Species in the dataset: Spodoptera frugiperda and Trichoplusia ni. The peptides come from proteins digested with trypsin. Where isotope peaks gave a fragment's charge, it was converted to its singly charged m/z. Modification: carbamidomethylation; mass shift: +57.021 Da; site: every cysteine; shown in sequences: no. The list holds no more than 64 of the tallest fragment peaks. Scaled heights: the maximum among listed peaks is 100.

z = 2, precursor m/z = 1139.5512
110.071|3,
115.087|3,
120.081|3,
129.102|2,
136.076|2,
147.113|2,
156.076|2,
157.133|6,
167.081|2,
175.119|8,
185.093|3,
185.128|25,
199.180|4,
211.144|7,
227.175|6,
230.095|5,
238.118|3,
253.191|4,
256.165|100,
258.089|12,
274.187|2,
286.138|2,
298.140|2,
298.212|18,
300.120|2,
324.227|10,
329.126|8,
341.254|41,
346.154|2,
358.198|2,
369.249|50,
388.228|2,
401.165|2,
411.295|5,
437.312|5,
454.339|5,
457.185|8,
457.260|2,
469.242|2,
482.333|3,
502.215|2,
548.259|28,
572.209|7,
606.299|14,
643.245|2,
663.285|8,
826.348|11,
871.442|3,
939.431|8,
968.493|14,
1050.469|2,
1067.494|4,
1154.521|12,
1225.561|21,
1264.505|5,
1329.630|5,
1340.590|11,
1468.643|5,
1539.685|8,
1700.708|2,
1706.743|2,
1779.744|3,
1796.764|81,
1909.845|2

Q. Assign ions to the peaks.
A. 256.165 is b3; 1796.764 is y15; 369.249 is b4; 341.254 is a4; 548.259 is y4; 185.128 is b2; 1225.561 is y10; 298.212 is int. ALI; 258.089 is int. PC; 1154.521 is y9; 826.348 is y6; 1340.590 is y11; 324.227 is int. LIP; 663.285 is y5; 1539.685 is y13; 939.431 is y7; 175.119 is y1; 457.185 is int. PCAQ; 329.126 is int. PCA; 211.144 is int. IP; 572.209 is int. PCAQD; 157.133 is a2; 227.175 is int. LI; 1468.643 is y12; 454.339 is a5; 230.095 is int. PC-CO; 199.180 is int. LI-CO; 1067.494 is y8; 482.333 is b5; 1779.744 is y15-NH3; 136.076 is Imm-Y; 388.228 is y3; 643.245 is int. PCAQDA; 1050.469 is y8-NH3; 274.187 is y2; 1909.845 is y16

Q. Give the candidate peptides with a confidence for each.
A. LAALIPCAQDASQLYDCNVR
Confidence: 85%
Alternative assignments: LAALIPCAQDASQIYDCNVR [15%]
The I/L forms fit the peaks equally well.

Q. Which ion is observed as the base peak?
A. What appears at m/z 256.165 is b3, namely the first 3 residues (LAA), charge 1+.

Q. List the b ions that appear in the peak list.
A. b2, b3, b4 and b5.